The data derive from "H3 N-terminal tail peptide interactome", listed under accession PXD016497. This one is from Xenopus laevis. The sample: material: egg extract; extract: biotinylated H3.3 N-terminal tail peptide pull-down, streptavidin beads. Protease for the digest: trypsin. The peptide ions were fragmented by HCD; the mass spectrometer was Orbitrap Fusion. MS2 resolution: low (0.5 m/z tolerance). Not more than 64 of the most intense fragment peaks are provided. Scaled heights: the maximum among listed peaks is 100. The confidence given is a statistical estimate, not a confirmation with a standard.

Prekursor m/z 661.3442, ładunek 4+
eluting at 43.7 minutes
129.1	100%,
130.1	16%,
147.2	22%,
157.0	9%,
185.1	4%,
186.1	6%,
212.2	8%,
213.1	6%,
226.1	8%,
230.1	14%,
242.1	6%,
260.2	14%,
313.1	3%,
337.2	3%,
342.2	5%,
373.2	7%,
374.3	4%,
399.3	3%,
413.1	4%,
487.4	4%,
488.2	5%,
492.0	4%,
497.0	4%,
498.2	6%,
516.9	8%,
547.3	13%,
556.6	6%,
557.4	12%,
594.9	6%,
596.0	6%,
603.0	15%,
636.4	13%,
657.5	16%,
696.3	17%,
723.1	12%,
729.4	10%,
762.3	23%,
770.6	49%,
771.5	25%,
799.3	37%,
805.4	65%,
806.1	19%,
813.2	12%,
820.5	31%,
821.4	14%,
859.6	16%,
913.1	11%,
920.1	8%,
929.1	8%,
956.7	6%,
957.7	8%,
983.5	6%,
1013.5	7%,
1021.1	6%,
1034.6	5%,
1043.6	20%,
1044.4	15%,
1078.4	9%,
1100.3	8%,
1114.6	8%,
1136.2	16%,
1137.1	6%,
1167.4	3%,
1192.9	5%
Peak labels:
147.2,y1
260.2,y2
373.2,y3
557.4,y5
729.4,y7
487.4,y9++
770.6,y14++
1013.5,y18++
1078.4,y19++
762.3,y20+++
805.4,y21+++
230.1,b2
657.5,b11++
957.7,b16++
1043.6,b18++
696.3,b18+++
1100.3,b19++
129.1,y1-H2O
242.1,y2-H2O
799.3,y21-H2O+++
212.2,b2-H2O
342.2,b3-NH3
1034.6,b18-H2O++
Proposed peptide: TKEEENEDKPIRSLDEGDIALLK (99%)
Modified residues: none
Precursor mass error: +1.1 ppm
Share of listed intensity explained: 55%
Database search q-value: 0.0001
Species: Xenopus laevis
Order taken from the database: T1-K2, N6-K9, P10-I11, R12-L14, D15-E16, G17-D18